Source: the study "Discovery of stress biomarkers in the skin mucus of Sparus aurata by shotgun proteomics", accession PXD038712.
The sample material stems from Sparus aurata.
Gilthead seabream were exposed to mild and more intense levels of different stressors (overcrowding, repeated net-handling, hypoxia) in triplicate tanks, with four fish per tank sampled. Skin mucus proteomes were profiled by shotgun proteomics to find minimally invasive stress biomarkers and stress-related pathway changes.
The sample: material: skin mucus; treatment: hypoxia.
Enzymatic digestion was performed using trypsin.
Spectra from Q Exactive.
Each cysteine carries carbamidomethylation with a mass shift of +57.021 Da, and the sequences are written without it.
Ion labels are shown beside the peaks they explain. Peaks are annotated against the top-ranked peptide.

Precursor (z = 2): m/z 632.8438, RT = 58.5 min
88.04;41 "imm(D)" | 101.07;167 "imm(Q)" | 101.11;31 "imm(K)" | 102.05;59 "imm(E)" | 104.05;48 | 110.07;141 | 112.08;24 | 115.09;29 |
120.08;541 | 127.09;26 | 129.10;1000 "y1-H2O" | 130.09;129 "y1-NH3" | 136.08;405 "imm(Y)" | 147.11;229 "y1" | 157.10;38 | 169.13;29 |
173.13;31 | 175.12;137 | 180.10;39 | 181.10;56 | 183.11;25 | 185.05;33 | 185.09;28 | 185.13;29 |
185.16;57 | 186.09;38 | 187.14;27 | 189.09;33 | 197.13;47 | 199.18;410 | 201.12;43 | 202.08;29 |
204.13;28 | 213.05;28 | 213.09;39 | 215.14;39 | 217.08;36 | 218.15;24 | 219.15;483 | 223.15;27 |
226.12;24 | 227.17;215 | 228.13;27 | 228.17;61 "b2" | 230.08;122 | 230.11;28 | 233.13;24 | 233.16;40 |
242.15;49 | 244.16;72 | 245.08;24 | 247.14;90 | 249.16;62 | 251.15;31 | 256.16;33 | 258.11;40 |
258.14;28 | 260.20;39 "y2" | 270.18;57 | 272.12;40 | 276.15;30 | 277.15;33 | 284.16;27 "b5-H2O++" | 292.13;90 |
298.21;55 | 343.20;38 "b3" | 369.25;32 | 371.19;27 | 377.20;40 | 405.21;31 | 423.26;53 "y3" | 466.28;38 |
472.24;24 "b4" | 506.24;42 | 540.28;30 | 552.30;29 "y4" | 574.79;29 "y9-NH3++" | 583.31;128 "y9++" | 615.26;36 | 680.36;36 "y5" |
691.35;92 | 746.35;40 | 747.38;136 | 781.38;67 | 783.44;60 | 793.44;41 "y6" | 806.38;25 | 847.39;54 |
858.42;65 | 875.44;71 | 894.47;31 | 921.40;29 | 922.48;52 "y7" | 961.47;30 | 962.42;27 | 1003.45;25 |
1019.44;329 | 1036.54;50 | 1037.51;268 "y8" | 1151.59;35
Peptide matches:
1. VKDEIQEYLK | near certain, 99%
Chemical formula: C57H93N13O19 | Calculated mass: 1263.6711 Da | Intensity explained: 35% | Protein: NACHT, LRR and PYD domains-containing protein 5-like (LOC115590254, A0A671TP04) | Position in protein: 663-672 | Organism: Sparus aurata | Measured neutral mass: 1263.673 Da
Further peaks fit a co-eluting peptide: FVGDTDPVMER, charge 2, m/z 633.29; its peaks: 175.12 [y1] | 247.14 [b2] | 746.35 [y6] | 847.39 [y7] | 962.42 [b9] | 1019.44 [y9]